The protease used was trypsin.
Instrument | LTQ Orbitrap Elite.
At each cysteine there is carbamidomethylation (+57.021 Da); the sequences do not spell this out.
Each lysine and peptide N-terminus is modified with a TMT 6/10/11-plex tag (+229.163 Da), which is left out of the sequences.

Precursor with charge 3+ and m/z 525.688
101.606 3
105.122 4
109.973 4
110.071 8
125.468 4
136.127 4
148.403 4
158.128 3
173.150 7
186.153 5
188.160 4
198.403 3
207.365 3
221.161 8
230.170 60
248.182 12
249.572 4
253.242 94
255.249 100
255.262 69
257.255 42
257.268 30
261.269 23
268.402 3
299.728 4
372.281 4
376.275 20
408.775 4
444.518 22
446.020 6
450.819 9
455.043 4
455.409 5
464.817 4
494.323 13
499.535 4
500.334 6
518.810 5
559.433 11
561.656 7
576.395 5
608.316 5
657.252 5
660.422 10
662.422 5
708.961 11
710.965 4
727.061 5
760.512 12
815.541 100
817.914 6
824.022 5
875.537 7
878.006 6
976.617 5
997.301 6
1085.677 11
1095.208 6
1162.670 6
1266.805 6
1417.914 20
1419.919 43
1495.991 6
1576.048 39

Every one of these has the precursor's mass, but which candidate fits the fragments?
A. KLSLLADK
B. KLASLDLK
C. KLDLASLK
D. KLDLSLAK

The answer is C, KLDLASLK. Matched b and y ions per candidate: 3 for A, 2 for B, 7 for C and 5 for D.

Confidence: probable
Assignments: 230.170 cleaved tag; 376.275 y1; 464.817 b4^2; 500.334 b5^2; 559.433 a1; 576.395 y3; 760.512 y5; 815.541 b3; 875.537 y6